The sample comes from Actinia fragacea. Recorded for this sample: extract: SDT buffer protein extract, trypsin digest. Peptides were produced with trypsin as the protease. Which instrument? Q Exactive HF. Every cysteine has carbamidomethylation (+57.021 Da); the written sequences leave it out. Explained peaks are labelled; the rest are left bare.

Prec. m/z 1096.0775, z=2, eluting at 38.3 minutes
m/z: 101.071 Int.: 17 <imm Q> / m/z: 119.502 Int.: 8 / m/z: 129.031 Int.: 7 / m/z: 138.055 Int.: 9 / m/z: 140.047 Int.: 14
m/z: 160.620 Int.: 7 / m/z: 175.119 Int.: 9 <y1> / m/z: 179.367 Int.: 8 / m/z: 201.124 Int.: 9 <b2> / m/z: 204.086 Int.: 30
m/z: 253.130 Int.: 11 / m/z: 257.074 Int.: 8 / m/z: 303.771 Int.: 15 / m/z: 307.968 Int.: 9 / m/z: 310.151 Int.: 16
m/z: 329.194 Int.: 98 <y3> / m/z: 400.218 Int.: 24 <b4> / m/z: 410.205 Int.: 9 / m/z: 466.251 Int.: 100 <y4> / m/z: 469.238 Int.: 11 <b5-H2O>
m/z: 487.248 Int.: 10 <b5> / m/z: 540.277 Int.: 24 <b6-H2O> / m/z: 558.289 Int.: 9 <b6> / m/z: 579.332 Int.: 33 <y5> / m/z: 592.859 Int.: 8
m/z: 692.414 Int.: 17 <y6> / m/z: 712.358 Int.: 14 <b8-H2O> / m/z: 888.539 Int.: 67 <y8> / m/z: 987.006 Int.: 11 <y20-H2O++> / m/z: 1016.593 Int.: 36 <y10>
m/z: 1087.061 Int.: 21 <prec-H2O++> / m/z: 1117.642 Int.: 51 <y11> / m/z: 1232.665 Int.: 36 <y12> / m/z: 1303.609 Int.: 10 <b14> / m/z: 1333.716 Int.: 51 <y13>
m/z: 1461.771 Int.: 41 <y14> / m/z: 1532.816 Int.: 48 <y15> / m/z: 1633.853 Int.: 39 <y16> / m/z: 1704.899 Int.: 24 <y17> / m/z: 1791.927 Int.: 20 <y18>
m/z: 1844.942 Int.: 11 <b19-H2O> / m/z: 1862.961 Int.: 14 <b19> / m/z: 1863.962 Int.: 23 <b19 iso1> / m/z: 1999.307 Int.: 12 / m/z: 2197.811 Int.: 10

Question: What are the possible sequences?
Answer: SLQASATAQTDTGAPVIIHPGR
Match confidence: 99%
Runners-up: -

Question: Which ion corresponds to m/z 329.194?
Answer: m/z 329.194 is labelled y3, which refers to the last 3 residues (PGR), charge 1+.